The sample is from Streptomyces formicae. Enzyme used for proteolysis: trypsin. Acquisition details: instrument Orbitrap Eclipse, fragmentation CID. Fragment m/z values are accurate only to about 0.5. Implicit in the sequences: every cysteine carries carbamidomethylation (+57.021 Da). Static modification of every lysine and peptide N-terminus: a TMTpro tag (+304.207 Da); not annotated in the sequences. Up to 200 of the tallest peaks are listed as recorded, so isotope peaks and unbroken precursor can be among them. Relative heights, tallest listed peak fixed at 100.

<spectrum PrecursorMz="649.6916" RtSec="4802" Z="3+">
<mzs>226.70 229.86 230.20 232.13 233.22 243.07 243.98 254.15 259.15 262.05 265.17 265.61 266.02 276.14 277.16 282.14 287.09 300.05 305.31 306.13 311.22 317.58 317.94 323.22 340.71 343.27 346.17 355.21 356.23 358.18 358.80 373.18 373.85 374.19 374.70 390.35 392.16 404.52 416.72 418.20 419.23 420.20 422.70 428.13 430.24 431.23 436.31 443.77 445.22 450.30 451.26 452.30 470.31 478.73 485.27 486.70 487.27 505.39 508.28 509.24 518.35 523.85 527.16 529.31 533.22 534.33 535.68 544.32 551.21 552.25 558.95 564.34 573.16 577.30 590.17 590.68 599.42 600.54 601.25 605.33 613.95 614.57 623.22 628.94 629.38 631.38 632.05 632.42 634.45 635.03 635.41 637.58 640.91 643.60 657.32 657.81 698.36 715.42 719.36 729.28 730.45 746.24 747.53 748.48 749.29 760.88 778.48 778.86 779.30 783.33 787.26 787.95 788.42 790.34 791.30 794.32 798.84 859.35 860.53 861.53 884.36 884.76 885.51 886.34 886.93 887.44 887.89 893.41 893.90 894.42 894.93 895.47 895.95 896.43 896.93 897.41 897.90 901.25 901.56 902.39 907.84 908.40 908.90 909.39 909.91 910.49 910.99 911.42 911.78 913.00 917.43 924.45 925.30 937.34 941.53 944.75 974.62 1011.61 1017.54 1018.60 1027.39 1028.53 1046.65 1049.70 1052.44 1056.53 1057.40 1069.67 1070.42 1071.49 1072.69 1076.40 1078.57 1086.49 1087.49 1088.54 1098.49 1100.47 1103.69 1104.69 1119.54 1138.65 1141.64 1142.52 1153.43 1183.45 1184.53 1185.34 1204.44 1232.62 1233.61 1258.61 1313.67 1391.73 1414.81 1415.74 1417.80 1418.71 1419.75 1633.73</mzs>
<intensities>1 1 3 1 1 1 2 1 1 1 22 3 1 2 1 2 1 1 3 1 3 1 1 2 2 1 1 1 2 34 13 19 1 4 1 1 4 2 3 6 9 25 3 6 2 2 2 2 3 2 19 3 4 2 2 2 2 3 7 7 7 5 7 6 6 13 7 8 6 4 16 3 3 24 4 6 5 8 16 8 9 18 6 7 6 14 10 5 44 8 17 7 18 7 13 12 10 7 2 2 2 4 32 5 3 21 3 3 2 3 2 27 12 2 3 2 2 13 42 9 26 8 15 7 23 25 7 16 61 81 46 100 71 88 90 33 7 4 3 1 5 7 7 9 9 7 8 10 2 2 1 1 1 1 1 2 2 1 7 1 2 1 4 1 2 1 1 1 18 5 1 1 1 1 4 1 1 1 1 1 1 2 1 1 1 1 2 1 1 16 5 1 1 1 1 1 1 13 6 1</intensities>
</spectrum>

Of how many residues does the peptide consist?
It contains 14 residues.

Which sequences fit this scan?
SLELLWGEGERPTR - very strong

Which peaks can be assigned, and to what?
265.17 [y4^2], 358.18 [y6^2], 373.18 [y3], 392.16 [b1], 422.70 [y7^2], 451.26 [y8^2], 505.39 [b2], 529.31 [y4], 544.32 [y9^2], 601.25 [y10^2], 634.45 [b3], 657.32 [y11^2], 698.36 [y6-NH3], 715.42 [y6], 747.53 [b4], 748.48 [b4 13C], 778.48 [y13^2], 787.95 [b11^2], 860.53 [b5], 861.53 [b5 13C], 884.36 [y8-NH3], 887.44 [b13^2], 901.56 [y8], 902.39 [y8 13C], 1046.65 [b6], 1087.49 [y9], 1088.54 [y9 13C], 1232.62 [b8], 1233.61 [b8 13C], 1418.71 [b10], 1419.75 [b10 13C]

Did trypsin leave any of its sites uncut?
There are none.